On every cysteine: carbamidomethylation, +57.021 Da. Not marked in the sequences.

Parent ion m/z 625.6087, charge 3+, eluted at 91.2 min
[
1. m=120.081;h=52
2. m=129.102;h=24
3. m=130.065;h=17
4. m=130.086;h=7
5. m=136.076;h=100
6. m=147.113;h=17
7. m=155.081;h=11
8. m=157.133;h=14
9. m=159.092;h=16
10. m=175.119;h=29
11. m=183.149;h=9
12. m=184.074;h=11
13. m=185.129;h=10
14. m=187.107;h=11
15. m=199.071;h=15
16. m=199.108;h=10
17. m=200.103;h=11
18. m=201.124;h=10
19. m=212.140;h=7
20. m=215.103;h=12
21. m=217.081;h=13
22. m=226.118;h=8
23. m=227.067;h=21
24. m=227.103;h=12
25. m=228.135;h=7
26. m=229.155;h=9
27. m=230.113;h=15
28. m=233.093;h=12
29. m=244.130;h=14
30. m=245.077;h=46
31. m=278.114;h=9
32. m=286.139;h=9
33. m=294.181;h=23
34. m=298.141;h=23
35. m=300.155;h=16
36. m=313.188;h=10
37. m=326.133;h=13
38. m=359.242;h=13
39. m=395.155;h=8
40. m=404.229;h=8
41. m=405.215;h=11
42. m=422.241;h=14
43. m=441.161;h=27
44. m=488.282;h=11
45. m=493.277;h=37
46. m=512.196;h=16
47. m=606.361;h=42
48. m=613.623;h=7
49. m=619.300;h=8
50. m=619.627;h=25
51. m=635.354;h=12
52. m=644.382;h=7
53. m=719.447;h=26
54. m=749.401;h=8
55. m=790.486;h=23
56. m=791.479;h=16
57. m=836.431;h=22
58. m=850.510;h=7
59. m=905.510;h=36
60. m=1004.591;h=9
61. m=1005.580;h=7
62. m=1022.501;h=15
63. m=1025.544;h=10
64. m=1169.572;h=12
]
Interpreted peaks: 175.119: y1, 359.242: y3, 488.282: y4, 635.354: y5, 749.401: y6, 836.431: y7, 1022.501: y8, 1169.572: y9, 278.114: b2, 120.081: imm(F), 136.076: imm(Y), 159.092: imm(W)
ID: YNMCHFWSNFEIAR (99%)
PTMs: only the fixed ones; Elemental formula: C85H115N23O22S2; Error: +0.8 ppm; Intensity explained: 27%

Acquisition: The sample originates from Sporothrix sp. The digesting enzyme was trypsin. Spectra were acquired by HCD fragmentation; the instrument was Orbitrap Exploris 480.